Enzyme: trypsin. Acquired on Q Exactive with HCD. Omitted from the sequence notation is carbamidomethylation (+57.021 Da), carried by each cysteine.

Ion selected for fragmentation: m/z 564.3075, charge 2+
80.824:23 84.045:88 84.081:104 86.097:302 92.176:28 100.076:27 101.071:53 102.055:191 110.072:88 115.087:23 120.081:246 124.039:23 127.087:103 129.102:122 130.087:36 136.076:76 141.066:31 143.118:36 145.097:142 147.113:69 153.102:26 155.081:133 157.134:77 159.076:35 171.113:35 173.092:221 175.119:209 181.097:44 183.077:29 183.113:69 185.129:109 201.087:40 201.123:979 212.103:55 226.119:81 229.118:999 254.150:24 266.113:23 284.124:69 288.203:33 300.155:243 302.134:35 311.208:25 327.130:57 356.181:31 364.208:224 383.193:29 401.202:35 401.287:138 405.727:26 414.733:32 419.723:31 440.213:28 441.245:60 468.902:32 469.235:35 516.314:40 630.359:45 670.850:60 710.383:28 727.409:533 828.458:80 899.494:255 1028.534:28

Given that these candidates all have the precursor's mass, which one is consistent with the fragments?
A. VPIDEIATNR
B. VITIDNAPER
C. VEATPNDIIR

C, sequence VEATPNDIIR.

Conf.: confident
Fragment annotation: 175.119 is y(1), 288.203 is y(2), 401.287 is y(3), 516.314 is y(4), 630.359 is y(5), 727.409 is y(6), 364.208 is y(6)²⁺, 828.458 is y(7), 414.733 is y(7)²⁺, 899.494 is y(8), 1028.534 is y(9), 229.118 is b(2), 300.155 is b(3), 401.202 is b(4), 710.383 is y(6)-NH3, 405.727 is y(7)-H2O²⁺, 441.245 is y(8)-H2O²⁺, 383.193 is b(4)-H2O, 201.123 is a(2), 145.097 is AT-CO internal, 155.081 is AT-H2O internal, 173.092 is AT internal, 183.077 is EA-H2O internal, 201.087 is EA internal, 212.103 is PN internal, 284.124 is EAT-H2O internal, 302.134 is EAT internal, 327.130 is PND internal, 440.213 is PNDI internal, 84.045 is immonium E-H2O, 86.097 is immonium L/I, 102.055 is immonium E